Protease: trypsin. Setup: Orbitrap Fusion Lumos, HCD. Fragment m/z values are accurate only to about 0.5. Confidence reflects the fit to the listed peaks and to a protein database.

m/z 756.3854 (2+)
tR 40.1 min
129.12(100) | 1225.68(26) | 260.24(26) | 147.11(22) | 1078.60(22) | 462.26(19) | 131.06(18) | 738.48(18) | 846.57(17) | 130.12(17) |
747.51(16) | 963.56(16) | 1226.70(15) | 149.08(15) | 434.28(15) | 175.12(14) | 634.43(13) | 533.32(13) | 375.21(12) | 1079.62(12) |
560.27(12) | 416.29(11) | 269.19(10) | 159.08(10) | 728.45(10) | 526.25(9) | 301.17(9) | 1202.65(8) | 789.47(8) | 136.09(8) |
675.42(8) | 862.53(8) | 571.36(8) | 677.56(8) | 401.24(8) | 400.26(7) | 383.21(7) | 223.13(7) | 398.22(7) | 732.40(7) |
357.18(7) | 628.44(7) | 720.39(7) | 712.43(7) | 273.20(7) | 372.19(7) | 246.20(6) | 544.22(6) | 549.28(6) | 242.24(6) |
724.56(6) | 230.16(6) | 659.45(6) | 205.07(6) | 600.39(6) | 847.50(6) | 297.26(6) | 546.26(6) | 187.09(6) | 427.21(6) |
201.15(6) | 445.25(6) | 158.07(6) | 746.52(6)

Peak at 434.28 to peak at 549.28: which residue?
The residue matching the gap of 115.00 is aspartate (D), residue mass 115.03.

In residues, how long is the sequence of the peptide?
14 residues long.

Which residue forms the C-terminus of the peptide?
K, lysine.

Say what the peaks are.
y1 +K = 147.11; y2 +L = 260.24; y3 +D = 375.21; y4 +S = 462.26; y5 +A = 533.32; y6 +T = 634.43; y8 +DL = 862.53; y9 +T = 963.56; y10 +D = 1078.60; y11 +F = 1225.68; y12++ +K = 677.56; b2 +GT = 159.08; b4 +KF = 434.28; b5 +D = 549.28; b7++ +TD = 383.21; y1-H2O = 129.12; y2-H2O = 242.24; y3-H2O = 357.18; y4-NH3 = 445.25; b3-H2O = 269.19; b4-H2O = 416.29; a2 = 131.06; y10 13C = 1079.62; y11 13C = 1226.70

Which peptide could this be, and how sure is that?
1. GTKFDTDLTASDLK	confident